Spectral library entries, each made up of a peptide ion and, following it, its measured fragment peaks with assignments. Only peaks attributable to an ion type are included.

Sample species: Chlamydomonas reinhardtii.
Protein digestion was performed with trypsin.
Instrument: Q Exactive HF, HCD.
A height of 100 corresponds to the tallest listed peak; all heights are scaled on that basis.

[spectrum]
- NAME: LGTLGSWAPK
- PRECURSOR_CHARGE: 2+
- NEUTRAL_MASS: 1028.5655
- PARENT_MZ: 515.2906
mz	Abundance	annotation
129.102	98	y1-H2O+
130.086	29	y1-NH3+
143.118	23	a2+
147.113	53	y1+
171.113	34	b2+
226.154	37	y2-H2O+
244.165	100	y2+
258.145	30	internal-LGS
272.160	34	b3+
315.202	23	y3+
645.335	77	y6+
758.413	27	y7+
916.486	34	y9+
Match confidence: almost certain, 99%

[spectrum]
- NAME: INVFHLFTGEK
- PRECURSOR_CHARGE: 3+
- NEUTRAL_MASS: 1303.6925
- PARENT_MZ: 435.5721
mz	Abundance	annotation
102.056	11	E immonium
110.072	80	H immonium
120.081	61	F immonium
129.102	46	y1-H2O+
130.087	41	y1-NH3+
147.113	42	y1+
186.124	100	internal-NV-CO
200.138	9	a2+
211.108	10	b2-NH3+
214.119	35	internal-NV
223.155	14	internal-HL-CO
228.134	16	b2+
251.151	19	internal-HL
257.139	12	internal-FH-CO
285.134	41	internal-FH
333.177	19	y3+
384.201	11	internal-VFH
398.218	22	internal-FHL
416.221	60	y7++
489.755	24	y8++
581.293	40	y5+
611.329	10	b5+
694.377	50	y6+
831.442	35	y7+
978.496	27	y8+
Match confidence: almost certain, 99%